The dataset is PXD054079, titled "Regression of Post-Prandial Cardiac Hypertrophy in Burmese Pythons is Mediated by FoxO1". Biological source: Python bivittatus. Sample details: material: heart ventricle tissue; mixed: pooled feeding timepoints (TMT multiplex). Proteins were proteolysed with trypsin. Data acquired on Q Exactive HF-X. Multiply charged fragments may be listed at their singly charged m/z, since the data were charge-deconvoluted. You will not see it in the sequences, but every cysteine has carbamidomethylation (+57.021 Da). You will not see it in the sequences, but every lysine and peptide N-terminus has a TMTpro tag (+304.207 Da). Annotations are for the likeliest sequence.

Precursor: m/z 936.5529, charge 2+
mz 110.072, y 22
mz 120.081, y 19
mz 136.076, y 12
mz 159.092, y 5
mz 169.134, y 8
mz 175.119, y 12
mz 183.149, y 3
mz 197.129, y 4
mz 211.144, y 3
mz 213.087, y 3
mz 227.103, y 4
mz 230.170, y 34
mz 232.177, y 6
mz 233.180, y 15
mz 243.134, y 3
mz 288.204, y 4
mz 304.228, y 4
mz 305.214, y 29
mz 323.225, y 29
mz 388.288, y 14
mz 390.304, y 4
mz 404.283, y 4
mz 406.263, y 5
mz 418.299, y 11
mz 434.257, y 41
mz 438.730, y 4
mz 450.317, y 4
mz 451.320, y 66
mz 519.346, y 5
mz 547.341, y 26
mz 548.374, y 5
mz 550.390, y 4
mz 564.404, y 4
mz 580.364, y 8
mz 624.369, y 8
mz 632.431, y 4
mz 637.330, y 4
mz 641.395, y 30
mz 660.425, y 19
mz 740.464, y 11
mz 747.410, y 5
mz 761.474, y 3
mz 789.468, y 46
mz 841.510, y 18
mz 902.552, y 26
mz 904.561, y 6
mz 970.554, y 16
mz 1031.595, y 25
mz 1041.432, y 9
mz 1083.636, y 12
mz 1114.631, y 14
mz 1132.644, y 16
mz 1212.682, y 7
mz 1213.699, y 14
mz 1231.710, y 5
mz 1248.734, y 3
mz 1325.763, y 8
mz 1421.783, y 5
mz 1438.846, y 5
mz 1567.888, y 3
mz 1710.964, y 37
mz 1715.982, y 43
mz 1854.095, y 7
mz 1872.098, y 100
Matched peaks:
prec	1872.098
y1	451.320
b4	789.468
b1	434.257
y2	641.395
whole tag	305.214
b5	902.552
b2	547.341
b6	1031.595
b3	660.425
y4	841.510
y5	970.554
b7	1132.644
b7-H2O	1114.631
b8-H2O	1213.699
y6	1083.636
y3	740.464
y8	1325.763
y2-NH3	624.369
y7	1212.682
a2	519.346
a1	406.263
b8	1231.710
Imm-W	159.092
b9	1421.783
y9	1438.846
a3	632.431
a4	761.474
int(LE)	243.134
Candidate sequences:
1. EILEIETVW[Trp->Kynurenin]K, probability 0.90
PTMs: oxidation to kynurenine on W9 | Molecular formula: C74[13C]14H144N14[15N]4O25 | Calculated mass: 1871.0901 Da | Precursor error: +0.6 ppm | Backbone bonds with an ion: 9 of 9 | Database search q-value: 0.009 | From protein: Plectin isoform X1 (LOC103048428, A0A9F3QTW4) | Protein positions: 3684-3693 | Order not shown by the fragments: none